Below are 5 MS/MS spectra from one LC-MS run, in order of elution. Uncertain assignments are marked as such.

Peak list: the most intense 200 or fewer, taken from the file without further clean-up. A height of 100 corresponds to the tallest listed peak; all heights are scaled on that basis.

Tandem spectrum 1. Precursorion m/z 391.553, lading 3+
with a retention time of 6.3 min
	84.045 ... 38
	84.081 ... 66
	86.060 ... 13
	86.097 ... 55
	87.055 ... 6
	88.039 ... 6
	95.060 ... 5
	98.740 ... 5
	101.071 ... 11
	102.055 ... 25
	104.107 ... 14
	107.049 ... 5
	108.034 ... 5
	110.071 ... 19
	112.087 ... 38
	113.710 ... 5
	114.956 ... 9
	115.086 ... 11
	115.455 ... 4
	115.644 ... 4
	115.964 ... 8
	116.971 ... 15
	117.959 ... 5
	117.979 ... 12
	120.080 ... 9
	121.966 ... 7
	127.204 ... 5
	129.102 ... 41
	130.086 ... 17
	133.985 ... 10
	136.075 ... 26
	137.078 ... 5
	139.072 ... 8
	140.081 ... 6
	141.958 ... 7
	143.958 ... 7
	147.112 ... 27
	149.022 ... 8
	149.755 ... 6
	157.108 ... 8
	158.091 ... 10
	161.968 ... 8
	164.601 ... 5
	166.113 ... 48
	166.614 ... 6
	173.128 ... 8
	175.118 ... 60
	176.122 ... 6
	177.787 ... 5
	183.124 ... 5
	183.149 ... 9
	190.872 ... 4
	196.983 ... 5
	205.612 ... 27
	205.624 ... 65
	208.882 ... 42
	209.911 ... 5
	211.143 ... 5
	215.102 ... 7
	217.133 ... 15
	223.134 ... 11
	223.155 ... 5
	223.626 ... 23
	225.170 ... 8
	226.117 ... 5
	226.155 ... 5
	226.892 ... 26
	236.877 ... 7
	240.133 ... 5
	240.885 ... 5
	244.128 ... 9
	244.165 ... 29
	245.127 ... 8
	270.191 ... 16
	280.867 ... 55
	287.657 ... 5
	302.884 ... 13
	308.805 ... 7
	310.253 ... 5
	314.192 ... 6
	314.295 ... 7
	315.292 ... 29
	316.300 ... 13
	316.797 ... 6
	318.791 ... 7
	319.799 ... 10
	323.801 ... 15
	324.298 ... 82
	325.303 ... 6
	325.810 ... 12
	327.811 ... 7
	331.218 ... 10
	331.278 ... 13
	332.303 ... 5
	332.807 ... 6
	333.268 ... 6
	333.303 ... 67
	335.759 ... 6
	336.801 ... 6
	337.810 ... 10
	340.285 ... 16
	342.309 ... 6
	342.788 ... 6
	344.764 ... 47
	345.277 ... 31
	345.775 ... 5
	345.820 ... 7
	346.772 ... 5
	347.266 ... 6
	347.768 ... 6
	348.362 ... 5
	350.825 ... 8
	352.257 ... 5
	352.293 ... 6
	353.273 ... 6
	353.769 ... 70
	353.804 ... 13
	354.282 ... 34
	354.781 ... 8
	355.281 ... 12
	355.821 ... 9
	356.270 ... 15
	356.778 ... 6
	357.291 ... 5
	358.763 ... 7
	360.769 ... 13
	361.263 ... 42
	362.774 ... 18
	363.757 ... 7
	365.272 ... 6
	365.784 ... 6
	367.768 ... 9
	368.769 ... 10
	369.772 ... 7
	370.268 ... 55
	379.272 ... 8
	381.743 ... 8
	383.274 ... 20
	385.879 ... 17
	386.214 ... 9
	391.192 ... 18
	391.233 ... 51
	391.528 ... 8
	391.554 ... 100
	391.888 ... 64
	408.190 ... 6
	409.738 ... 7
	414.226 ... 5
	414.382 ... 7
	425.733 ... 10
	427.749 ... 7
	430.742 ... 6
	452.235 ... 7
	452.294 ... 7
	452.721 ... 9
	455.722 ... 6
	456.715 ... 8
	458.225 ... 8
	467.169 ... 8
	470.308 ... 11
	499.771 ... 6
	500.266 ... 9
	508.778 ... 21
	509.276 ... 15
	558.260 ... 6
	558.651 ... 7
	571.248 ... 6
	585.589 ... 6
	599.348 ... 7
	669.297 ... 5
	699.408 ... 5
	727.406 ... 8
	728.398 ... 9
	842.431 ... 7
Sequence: RLLSQEN(deam)RR
Posterior probability: 75%
Other contenders: RLLSQ(deam)ENRR [25%]
These differ only in where the modification sits.
Observed mass: 1171.637 Da
Peak assignments (first sequence): 84.05 is immonium E-18; 86.10 is immonium L/I; 101.07 is immonium Q; 102.06 is immonium E; 112.09 is immonium R-17; 157.11 is y1-18; 158.09 is y1-17; 166.11 is y2^2; 166.61 is y2^2 M+1; 175.12 is y1; 176.12 is y1 M+1; 223.63 is y3^2; 270.19 is b2; 314.19 is y2-17; 331.22 is y2; 383.27 is b3; 385.88 is precursor-17^3; 386.21 is precursor-17^3 M+1; 391.55 is precursor^3; 391.89 is precursor^3 M+1; 452.24 is y7^2; 452.29 is b4-18; 470.31 is b4; 499.77 is b8^2; 500.27 is y8-17^2; 508.78 is y8^2; 509.28 is y8^2 M+1; 558.26 is y4-17; 699.41 is a6; 727.41 is b6; 842.43 is b7

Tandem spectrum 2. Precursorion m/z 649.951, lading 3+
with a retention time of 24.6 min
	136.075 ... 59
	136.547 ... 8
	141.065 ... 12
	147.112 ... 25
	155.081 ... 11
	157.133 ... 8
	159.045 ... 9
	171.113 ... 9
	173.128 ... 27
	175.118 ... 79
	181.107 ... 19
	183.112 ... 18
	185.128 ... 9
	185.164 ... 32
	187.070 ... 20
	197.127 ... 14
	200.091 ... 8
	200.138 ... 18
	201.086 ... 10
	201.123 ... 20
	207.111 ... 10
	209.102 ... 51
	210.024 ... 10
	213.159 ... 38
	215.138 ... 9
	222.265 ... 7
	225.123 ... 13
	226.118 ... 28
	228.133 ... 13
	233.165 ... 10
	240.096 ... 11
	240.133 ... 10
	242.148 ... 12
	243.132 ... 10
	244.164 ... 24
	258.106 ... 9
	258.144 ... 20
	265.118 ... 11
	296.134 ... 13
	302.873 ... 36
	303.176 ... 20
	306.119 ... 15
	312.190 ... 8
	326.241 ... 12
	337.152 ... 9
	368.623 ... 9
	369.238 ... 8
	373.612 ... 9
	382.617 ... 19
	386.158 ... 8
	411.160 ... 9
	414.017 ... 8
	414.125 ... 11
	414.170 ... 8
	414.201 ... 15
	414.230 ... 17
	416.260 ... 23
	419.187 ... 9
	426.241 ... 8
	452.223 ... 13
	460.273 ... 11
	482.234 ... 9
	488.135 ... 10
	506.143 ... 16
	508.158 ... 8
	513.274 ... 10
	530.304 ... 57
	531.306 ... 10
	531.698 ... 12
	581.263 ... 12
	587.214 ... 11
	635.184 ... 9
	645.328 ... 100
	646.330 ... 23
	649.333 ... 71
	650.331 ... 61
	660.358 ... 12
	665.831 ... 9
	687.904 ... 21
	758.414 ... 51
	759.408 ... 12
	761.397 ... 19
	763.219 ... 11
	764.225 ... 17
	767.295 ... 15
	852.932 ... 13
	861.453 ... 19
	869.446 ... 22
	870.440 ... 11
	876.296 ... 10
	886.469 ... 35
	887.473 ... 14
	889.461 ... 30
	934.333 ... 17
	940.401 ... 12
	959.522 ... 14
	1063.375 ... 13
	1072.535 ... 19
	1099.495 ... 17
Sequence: HADSVAELGEQIDNLQR + an iron(III) ion in place of three protons (+52.911 Da) (site open)
Posterior probability: 90%
Observed mass: 1946.831 Da
Peak assignments: 175.12 is y1; 181.11 is a2; 209.10 is b2; 240.13 is internal SVA-18; 258.14 is internal SVA; 296.13 is a3; 303.18 is y2; 306.12 is b3-18; 411.16 is b4; 416.26 is y3; 513.27 is y4-17; 530.30 is y4; 531.31 is y4 M+1; 581.26 is b6; 645.33 is y5; 646.33 is y5 M+1; 758.41 is y6; 763.22 is b7; 869.45 is y7-17; 876.30 is b8; 886.47 is y7; 887.47 is y7 M+1; 1072.54 is y9

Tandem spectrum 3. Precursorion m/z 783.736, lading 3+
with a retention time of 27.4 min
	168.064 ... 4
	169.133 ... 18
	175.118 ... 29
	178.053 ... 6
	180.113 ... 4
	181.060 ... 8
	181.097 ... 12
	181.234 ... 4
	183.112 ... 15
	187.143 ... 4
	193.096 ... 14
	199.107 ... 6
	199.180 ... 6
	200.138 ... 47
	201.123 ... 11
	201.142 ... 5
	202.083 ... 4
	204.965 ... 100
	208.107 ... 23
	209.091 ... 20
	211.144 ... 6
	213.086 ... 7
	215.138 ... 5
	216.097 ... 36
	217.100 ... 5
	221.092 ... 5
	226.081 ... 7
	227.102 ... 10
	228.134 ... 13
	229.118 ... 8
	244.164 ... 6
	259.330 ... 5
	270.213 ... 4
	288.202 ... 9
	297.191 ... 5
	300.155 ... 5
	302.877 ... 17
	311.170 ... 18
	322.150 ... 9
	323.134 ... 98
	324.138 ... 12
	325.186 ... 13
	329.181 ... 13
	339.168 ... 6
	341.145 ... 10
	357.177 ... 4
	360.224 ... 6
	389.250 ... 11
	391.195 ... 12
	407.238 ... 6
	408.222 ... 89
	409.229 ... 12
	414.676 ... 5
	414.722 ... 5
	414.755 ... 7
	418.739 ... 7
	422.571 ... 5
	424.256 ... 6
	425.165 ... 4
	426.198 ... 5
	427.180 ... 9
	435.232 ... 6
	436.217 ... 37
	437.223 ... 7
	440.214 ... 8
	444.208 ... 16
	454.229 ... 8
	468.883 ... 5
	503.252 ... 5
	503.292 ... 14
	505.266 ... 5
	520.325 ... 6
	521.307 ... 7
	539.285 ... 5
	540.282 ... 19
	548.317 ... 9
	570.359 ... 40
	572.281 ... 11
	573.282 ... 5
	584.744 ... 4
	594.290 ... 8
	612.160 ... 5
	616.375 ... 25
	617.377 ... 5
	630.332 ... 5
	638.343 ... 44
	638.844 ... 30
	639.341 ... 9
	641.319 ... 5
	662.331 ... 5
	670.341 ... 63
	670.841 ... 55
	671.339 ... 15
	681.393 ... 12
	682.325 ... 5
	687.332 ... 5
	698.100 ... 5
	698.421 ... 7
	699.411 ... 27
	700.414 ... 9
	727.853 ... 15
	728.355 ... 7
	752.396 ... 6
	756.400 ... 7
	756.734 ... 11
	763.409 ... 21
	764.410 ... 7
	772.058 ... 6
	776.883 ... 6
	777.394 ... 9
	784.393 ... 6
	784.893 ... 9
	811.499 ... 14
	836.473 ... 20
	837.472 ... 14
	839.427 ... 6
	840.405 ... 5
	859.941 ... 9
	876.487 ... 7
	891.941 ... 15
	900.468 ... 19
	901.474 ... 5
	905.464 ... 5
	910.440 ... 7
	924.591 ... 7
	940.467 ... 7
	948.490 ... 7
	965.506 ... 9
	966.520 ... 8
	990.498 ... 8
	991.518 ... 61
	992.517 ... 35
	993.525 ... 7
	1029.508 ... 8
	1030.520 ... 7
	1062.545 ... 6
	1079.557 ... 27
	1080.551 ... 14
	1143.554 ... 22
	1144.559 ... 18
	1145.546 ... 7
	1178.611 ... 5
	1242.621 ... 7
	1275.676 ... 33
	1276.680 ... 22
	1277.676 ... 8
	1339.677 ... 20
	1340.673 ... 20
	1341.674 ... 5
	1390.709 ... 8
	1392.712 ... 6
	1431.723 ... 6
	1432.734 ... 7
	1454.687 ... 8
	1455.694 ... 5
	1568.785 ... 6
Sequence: QPNIISQLDPVNEHM(ox)LNTIR selected as M+1
Posterior probability: 85%
Observed mass: 2348.186 Da (M+1 peak); Stretches of unproven order: Q1-I4, S6-L8
Peak assignments: 175.12 is y1; 208.11 is b2-18; 209.09 is b2-17; 288.20 is y2; 311.17 is internal PVN; 322.15 is b3-18; 323.13 is b3-17; 324.14 is b3-17 M+1; 325.19 is internal PNI; 329.18 is internal ISQ; 357.18 is internal QLD; 389.25 is y3; 426.20 is internal DPVN; 435.23 is b4-18; 436.22 is b4-17; 437.22 is b4-17 M+1; 440.21 is internal PVNE; 444.21 is internal SQLD; 454.23 is internal QLDP; 503.29 is y4; 540.28 is y9-64^2; 548.32 is b5-18; 572.28 is y9^2; 616.38 is y5; 617.38 is y5 M+1; 638.34 is y11-64^2; 638.84 is y11-64^2 M+1; 639.34 is y11-64^2 M+2; 670.34 is y11^2; 670.84 is y11^2 M+1; 671.34 is y11^2 M+2; 699.41 is y6-64; 700.41 is y6-64 M+1; 727.85 is y12^2; 728.36 is y12^2 M+1; 763.41 is y6; 764.41 is y6 M+1; 777.39 is precursor-18^3; 836.47 is y7-64; 837.47 is y7-64 M+1; 839.43 is y14-18^2; 859.94 is y15-64^2; 876.49 is b8-18; 891.94 is y15^2; 900.47 is y7; 901.47 is y7 M+1; 948.49 is y16^2; 991.52 is b9-18; 992.52 is b9-18 M+1; 993.53 is b9-18 M+2; 1029.51 is y8; 1030.52 is y8 M+1; 1079.56 is y9-64; 1080.55 is y9-64 M+1; 1143.55 is y9; 1144.56 is y9 M+1; 1242.62 is y10; 1275.68 is y11-64; 1276.68 is y11-64 M+1; 1277.68 is y11-64 M+2; 1339.68 is y11; 1340.67 is y11 M+1; 1341.67 is y11 M+2; 1390.71 is y12-64

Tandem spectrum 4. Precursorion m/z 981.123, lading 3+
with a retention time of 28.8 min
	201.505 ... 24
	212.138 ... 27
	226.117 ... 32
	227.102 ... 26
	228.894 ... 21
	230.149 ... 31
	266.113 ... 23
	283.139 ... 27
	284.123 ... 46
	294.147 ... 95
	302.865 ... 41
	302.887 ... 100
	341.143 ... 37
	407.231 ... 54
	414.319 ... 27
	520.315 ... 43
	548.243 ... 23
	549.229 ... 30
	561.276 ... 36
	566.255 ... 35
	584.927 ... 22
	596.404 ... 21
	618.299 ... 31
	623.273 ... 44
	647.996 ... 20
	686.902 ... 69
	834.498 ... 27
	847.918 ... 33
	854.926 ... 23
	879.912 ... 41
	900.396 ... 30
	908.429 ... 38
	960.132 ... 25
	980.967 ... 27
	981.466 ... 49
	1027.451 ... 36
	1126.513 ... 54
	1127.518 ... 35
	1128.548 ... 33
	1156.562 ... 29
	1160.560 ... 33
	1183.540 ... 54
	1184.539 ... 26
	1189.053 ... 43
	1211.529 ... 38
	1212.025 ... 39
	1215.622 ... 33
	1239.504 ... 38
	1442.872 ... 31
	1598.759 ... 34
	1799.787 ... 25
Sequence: GPEGPQGPP(ox)GHVGPP(ox)GPDEC(cam)EILDIIM(ox)K
Posterior probability: 30%
Observed mass: 2940.347 Da
Peak assignments: 226.12 is internal PQ; 227.10 is internal PE; 230.15 is y2-64; 266.11 is b3-18; 283.14 is internal GPQ; 284.12 is b3; 294.15 is y2; 341.14 is b4; 407.23 is y3; 520.32 is y4; 548.24 is b6-18; 549.23 is b6-17; 561.28 is internal PP(ox)GHVG; 566.26 is b6; 623.27 is b7; 847.92 is y15-64^2; 879.91 is y15^2; 908.43 is y16^2; 1027.45 is b11; 1126.51 is b12; 1127.52 is b12 M+1; 1183.54 is b13; 1184.54 is b13 M+1; 1211.53 is b24^2; 1212.03 is b24^2 M+1; 1215.62 is y10-64

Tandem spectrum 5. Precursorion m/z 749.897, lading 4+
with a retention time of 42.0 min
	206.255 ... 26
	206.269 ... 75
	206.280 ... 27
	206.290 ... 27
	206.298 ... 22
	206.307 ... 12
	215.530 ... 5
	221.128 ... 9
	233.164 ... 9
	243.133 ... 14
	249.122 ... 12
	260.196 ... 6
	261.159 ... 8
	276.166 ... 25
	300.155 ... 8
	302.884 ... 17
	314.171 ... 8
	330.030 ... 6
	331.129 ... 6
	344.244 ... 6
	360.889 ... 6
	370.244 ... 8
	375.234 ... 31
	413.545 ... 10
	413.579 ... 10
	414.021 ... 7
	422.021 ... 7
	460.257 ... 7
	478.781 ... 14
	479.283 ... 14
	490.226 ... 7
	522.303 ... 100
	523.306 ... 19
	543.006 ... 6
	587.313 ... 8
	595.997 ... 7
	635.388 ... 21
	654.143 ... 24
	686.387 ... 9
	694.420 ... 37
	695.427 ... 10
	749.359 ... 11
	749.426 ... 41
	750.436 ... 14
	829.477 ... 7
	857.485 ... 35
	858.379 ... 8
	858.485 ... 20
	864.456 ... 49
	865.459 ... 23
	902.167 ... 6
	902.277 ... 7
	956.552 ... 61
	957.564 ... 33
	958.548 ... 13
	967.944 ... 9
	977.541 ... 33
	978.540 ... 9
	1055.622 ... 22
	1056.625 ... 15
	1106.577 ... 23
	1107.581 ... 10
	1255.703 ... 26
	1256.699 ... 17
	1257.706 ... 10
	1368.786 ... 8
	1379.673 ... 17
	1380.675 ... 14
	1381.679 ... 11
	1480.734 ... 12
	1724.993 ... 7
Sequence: KLQPNLYVVAELFTGSEELDNIFVTR selected as M+1
Posterior probability: 99%
Observed mass: 2995.559 Da (M+1 peak); Stretches of unproven order: K1-Q3, P4-L6, A10-E11, G15-E17, D20-N21, T25-R26
Peak assignments: 221.13 is internal FT-28; 233.16 is internal LF-28; 243.13 is internal EL; 249.12 is internal FT; 261.16 is internal LF; 276.17 is y2; 300.16 is internal VAE; 314.17 is internal AEL; 370.24 is b3; 375.23 is y3; 478.78 is b8^2; 479.28 is b8^2 M+1; 490.23 is internal DNIF; 522.30 is y4; 523.31 is y4 M+1; 587.31 is internal PNLYV; 635.39 is y5; 686.39 is internal PNLYVV; 694.42 is b6; 695.43 is b6 M+1; 857.49 is b7; 858.49 is b7 M+1; 864.46 is y7; 865.46 is y7 M+1; 956.55 is b8; 977.54 is y8; 978.54 is y8 M+1; 1055.62 is b9; 1056.63 is b9 M+1; 1106.58 is y9; 1107.58 is y9 M+1; 1255.70 is b11; 1256.70 is b11 M+1; 1257.71 is b11 M+2; 1368.79 is b12; 1379.67 is y12; 1380.68 is y12 M+1; 1381.68 is y12 M+2; 1480.73 is y13

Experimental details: Sample origin: Mus musculus. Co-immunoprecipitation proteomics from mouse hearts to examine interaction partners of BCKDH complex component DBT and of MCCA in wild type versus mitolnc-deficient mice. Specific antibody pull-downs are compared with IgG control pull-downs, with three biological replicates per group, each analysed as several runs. Sample conditions: treatment: anti-DBT antibody pull-down. Proteolysis was carried out with trypsin. Fragment spectra were generated by HCD and measured on Q Exactive.